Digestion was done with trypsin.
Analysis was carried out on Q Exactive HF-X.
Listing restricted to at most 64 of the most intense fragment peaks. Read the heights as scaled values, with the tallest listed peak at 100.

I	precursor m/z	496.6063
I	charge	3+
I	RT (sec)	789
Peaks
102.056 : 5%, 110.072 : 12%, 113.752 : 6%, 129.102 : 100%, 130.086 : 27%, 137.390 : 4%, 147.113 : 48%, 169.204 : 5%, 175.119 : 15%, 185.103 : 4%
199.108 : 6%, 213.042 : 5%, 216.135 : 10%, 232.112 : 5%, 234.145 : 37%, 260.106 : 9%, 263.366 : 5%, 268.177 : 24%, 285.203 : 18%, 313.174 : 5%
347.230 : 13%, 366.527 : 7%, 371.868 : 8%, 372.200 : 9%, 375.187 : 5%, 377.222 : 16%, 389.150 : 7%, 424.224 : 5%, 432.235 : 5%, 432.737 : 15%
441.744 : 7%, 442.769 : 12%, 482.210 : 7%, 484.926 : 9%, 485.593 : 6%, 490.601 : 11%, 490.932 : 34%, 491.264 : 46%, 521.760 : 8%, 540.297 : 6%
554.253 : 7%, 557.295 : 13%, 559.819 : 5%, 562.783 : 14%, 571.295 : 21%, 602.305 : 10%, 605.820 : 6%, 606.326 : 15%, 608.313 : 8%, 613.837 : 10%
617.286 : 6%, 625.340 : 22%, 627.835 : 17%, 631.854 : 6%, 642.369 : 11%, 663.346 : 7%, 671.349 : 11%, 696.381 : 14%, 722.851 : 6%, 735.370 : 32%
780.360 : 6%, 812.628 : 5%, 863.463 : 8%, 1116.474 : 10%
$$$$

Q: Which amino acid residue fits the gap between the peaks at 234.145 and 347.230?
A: gap=113.085; residue=leucine or isoleucine (L/I); residue mass=113.084

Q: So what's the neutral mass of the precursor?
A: The calculation (m/z − 1.00728) × 3 returns 1486.797 Da.

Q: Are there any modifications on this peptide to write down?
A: Yes, the peptide carries carbamidomethylation on C8.

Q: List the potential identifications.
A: KRPNEKEC[+57.0215]VLSK
Probability: 0.99
Could also be: none found

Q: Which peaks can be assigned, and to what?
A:
147.11,y1
234.15,y2
347.23,y3
606.33,y5
735.37,y6
863.46,y7
432.24,y7++
602.31,y10++
285.20,b2
625.34,b5
313.17,b5++
377.22,b6++
441.74,b7++
521.76,b8++
571.30,b9++
627.84,b10++
671.35,b11++
129.10,y1-H2O
130.09,y1-NH3
216.14,y2-H2O
268.18,b2-NH3
608.31,b5-NH3
432.74,b7-H2O++
562.78,b9-NH3++
490.60,p-H2O+++
490.93,p-NH3+++
232.11,C[+57.0215]V-CO internal
260.11,C[+57.0215]V internal
389.15,EC[+57.0215]V internal
102.06,immonium E
491.26,p-NH3+++ 13C

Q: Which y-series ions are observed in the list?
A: y1, y2, y3, y5, y6, y7 and y10.

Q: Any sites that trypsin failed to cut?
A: The number of missed sites is 2: after K1 and K6.

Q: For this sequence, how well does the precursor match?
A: The error is +3.0 ppm relative to the theoretical m/z of 496.6048.

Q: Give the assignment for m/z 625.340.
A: The peak at m/z 625.340 comes from b5, that is, the first 5 residues (KRPNE), charge 1+.